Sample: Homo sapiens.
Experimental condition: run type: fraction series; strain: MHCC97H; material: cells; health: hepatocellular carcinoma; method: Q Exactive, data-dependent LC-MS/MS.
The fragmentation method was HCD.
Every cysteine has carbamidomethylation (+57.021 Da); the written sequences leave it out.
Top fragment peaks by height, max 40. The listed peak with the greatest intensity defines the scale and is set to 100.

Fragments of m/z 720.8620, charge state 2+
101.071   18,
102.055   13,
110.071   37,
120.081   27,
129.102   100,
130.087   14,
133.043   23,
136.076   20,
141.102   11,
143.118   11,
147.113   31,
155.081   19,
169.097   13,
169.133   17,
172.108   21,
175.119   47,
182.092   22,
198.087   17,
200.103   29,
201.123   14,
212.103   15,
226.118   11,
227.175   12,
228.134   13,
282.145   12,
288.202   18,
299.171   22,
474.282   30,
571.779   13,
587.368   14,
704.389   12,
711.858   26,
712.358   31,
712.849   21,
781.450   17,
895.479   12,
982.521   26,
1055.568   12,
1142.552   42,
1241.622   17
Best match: QAVCSNGHIWLR (0.99)
PTMs: only the fixed ones; Monoisotopic mass: 1439.7092 Da; Mass error: +0.2 ppm; Explained intensity: 53%; Source protein: General transcription factor 3C polypeptide 4 (GTF3C4, Q9UKN8); Precursor neutral mass: 1439.709 Da
Fragment annotation:
101.071   18 "a1",
102.055   13 "?",
110.071   37 "imm(H)",
120.081   27 "?",
129.102   100 "?",
130.087   14 "?",
133.043   23 "imm(C(cam))",
136.076   20 "?",
141.102   11 "?",
143.118   11 "?",
147.113   31 "?",
155.081   19 "?",
169.097   13 "?",
169.133   17 "?",
172.108   21 "a2",
175.119   47 "y1",
182.092   22 "b2-H2O",
198.087   17 "?",
200.103   29 "b2",
201.123   14 "?",
212.103   15 "?",
226.118   11 "?",
227.175   12 "?",
228.134   13 "?",
282.145   12 "b3-NH3",
288.202   18 "y2",
299.171   22 "b3",
474.282   30 "y3",
571.779   13 "y9++",
587.368   14 "y4",
704.389   12 "?",
711.858   26 "precursor-H2O++",
712.358   31 "precursor-H2O++ isotope",
712.849   21 "?",
781.450   17 "y6",
895.479   12 "?",
982.521   26 "y8",
1055.568   12 "?",
1142.552   42 "y9",
1241.622   17 "y10"